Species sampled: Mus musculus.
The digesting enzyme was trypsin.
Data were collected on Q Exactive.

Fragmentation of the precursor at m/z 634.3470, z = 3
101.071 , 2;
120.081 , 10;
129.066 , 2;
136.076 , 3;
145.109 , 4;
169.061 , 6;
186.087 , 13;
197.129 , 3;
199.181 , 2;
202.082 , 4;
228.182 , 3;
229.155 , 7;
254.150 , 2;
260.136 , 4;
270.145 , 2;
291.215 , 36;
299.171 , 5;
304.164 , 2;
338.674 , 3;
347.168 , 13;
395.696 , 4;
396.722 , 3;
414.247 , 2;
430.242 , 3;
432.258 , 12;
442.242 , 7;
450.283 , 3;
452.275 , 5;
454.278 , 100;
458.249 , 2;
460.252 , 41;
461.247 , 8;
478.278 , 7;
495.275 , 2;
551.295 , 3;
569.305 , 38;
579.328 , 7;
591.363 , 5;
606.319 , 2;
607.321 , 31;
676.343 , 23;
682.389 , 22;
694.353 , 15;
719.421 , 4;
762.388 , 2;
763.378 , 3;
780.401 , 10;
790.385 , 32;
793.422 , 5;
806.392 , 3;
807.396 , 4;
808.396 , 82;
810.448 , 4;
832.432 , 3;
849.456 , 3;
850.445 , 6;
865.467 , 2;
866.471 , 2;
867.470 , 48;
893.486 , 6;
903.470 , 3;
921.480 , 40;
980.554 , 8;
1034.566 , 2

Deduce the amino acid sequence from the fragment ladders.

Precursor record: m/z 634.3470 | charge 3+ | neutral mass 1900.019 Da.

y ladder, read from the C-terminal end, beginning with water plus a proton (19.018):
y1 291.215: +272.197 = K(+144.10)
y2 454.278: +163.063 = Y
y3 569.305: +115.027 = D
y4 682.389: +113.084 = L/I
y5 810.448: +128.059 = Q
y6 867.470: +57.022 = G
y7 980.554: +113.084 = L/I
What remains between the final y ion and the whole peptide (MH+)? 920.47 = an unresolved gap

Start at 1.007 (a proton) and follow the b series from the N-terminus:
b1 260.136: +259.129 = D with the terminal +144.10
b2 347.168: +87.032 = S
b3 460.252: +113.084 = L/I
b4 607.321: +147.069 = F
b5 694.353: +87.032 = S
b6 808.396: +114.043 = N
b7 921.480: +113.084 = L/I
b8 1034.566: +113.086 = L/I

Assigned peptide [+144.1021]-DSIFSNLIGQLDYK[+144.1021], theoretical mass 1900.019 Da. Telling L from I takes more than these masses.

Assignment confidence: 99%
Ion assignments: y2 = 454.278, b6 = 808.396, y6 = 867.470, b3 = 460.252, b7 = 921.480, y3 = 569.305, y1 = 291.215, b6-H2O = 790.385, b4 = 607.321, b5-H2O = 676.343, y4 = 682.389, b5 = 694.353, int. GQ = 186.087, b2 = 347.168, a3 = 432.258, immonium F = 120.081, a6 = 780.401, y7 = 980.554, a4 = 579.328, b3-H2O = 442.242, a7 = 893.486, y6-NH3 = 850.445, y5-NH3 = 793.422, int. IGQ = 299.171, b1 = 260.136, cleaved tag = 145.109, int. SN = 202.082, y5 = 810.448, y5-H2O++ = 396.722, immonium Y = 136.076, y3-H2O = 551.295, y6-H2O = 849.456, b7-H2O = 903.470, b8 = 1034.566, immonium Q = 101.071